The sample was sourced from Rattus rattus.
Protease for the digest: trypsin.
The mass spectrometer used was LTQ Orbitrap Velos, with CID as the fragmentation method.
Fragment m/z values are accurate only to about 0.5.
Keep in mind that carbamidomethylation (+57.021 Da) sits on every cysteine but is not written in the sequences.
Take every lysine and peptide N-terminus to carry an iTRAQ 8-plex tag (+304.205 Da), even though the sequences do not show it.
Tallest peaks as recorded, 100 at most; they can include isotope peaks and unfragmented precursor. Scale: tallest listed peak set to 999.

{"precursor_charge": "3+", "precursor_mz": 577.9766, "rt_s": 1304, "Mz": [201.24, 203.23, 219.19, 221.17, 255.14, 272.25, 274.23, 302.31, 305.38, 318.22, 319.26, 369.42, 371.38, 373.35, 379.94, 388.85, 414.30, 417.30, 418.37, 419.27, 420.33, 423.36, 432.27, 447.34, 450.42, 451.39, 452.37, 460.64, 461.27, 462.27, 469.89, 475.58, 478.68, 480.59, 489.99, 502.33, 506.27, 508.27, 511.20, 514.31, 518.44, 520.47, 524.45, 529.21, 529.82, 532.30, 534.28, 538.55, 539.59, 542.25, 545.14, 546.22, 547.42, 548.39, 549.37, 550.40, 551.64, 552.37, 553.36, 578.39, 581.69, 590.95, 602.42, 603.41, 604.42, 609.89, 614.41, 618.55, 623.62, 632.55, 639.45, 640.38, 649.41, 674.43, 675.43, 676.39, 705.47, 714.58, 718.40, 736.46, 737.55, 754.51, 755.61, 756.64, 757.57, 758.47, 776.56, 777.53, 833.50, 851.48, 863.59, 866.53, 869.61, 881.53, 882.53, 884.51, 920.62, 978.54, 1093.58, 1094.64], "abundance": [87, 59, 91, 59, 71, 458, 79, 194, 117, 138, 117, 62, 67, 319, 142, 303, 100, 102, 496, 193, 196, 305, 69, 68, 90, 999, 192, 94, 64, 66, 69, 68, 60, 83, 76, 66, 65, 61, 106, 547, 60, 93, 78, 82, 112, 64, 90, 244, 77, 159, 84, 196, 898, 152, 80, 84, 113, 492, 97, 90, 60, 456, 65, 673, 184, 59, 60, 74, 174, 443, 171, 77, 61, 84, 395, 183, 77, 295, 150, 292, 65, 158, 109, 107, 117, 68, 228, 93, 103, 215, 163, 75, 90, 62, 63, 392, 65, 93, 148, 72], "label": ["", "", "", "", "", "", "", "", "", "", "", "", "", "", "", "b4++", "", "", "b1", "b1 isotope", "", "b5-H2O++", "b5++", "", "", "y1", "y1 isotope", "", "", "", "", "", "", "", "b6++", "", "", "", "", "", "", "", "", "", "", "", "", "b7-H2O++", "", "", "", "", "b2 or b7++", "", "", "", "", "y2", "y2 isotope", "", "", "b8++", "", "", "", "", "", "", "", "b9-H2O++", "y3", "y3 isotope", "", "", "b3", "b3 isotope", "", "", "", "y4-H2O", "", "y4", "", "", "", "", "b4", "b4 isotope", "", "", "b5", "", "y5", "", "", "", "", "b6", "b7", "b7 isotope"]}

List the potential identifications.
LEQTSDDSTK
ID confidence: secure
Lower-ranked matches: none

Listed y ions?
y1, y2, y3, y4 and y5.